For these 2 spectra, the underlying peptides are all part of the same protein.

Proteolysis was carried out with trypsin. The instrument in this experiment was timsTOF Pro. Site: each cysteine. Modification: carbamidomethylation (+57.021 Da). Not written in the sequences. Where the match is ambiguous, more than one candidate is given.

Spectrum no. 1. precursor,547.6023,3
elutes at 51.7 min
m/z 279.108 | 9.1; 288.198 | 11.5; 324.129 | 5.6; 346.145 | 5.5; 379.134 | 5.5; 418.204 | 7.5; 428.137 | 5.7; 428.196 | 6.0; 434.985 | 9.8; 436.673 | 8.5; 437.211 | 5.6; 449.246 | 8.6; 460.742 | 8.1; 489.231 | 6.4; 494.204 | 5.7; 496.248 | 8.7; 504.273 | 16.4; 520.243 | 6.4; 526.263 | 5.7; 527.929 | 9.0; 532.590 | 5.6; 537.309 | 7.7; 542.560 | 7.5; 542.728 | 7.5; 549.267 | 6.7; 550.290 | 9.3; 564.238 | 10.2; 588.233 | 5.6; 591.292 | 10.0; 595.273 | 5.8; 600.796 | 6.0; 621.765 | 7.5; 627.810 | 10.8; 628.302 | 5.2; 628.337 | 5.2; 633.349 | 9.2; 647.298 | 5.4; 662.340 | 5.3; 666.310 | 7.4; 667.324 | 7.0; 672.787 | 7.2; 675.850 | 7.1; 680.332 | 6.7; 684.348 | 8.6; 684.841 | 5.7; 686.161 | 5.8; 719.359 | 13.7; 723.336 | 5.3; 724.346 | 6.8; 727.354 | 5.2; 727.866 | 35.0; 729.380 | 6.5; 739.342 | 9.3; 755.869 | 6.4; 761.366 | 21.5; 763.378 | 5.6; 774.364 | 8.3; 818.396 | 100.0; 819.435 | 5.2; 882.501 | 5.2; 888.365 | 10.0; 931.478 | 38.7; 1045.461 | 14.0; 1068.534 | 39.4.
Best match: WSLGEHLGEQSELR
Assignment confidence: near certain
Marked peaks: 288.20 [y2], 324.13 [GEH internal], 437.21 [LGEH internal], 504.27 [y4], 526.26 [y9-NH3^2], 627.81 [y11^2], 684.35 [y12^2], 719.36 [y13-NH3^2], 727.87 [y13^2], 761.37 [y6], 818.40 [y7], 931.48 [y8], 1068.53 [y9]

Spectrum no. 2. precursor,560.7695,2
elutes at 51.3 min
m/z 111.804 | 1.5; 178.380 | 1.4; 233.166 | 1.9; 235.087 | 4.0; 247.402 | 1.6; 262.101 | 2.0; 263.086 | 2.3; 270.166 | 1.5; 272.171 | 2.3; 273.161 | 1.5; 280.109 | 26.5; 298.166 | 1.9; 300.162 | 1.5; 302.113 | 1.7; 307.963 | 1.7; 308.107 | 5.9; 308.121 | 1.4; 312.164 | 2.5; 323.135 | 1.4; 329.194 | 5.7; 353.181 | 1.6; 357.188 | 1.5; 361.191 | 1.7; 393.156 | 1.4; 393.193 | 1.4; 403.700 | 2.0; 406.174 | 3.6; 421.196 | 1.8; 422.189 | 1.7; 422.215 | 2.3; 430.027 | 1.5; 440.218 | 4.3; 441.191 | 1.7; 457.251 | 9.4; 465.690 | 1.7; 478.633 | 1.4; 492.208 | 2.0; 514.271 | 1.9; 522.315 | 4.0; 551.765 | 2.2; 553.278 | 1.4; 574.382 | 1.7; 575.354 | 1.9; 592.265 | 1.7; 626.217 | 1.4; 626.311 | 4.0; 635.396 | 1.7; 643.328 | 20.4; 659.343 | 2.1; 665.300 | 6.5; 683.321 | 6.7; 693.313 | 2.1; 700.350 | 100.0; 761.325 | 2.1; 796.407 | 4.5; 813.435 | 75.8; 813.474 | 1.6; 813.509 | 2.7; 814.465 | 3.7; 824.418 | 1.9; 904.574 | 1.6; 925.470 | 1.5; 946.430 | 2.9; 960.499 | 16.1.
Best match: CFIGWQGPR
Assignment confidence: near certain
Marked peaks: 272.17 [y2], 280.11 [a2], 308.11 [b2], 312.16 [y3-NH3], 329.19 [y3], 357.19 [IGW internal], 393.19 [a3], 421.20 [b3], 440.22 [y4-NH3], 457.25 [y4], 551.77 [prec-H2O^2], 626.31 [y5-NH3], 643.33 [y5], 683.32 [y6-NH3], 700.35 [y6], 796.41 [y7-NH3], 813.44 [y7], 946.43 [b8], 960.50 [y8]

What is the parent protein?
Delta-like protein (LOC109102056, A0A9Q9VG47, Cyprinus carpio).

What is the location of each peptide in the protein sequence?
WSLGEHLGEQSELR (140-153), CFIGWQGPR (226-234).

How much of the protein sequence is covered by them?
8% (23 of 272 residues).